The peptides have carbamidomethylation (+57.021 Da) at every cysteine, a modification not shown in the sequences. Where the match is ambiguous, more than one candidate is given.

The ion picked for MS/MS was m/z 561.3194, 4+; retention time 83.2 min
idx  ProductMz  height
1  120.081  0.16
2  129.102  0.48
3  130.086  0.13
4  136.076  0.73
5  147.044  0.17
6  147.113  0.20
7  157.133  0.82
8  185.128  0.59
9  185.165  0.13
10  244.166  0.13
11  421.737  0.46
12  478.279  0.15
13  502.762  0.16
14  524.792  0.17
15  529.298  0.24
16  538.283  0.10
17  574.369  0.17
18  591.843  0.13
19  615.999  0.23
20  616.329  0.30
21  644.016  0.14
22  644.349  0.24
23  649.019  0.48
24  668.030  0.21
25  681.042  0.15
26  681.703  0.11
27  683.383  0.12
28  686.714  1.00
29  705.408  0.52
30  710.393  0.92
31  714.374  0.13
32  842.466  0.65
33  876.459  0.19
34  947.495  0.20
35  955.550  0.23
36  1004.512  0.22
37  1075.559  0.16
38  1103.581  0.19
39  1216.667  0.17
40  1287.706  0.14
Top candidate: LALVTRQYDQVLHMVRTAK
Chance of being right: 99%
PTMs: none | Elemental formula: C99H168N30O27S | Calculated mass: 2241.2416 Da | Backbone bonds with an ion: 10 of 18 | Source protein: Coatomer subunit alpha (LOC113495443, A0A7E5VNQ1) | Measured neutral mass: 2241.248 Da | Order taken from the database: T5-D9, Q10-V11, V15-A18
Fragment matches:
y1-H2O 129.102
y1-NH3 130.086
imm Y 136.076
y1 147.113
a2 157.133
b2 185.128
y7++ 421.737
y8++ 478.279
y5 574.369
y10++ 591.843
y15+++ 615.999
y15+++ isotope 616.329
y16+++ 649.019
y17+++ 686.714
y6 705.408
y18+++ 710.393
y7 842.466
y8 955.550
b11 1287.706

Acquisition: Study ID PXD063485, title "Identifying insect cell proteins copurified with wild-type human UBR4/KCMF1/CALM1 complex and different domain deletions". Species sampled: Trichoplusia ni. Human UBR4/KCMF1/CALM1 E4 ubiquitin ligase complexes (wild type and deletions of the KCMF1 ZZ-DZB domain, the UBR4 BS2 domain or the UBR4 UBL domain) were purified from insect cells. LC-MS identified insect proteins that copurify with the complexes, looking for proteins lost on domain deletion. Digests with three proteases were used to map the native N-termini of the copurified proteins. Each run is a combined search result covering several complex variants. The proteins had been digested by trypsin. Instrument: Orbitrap Exploris 480, HCD.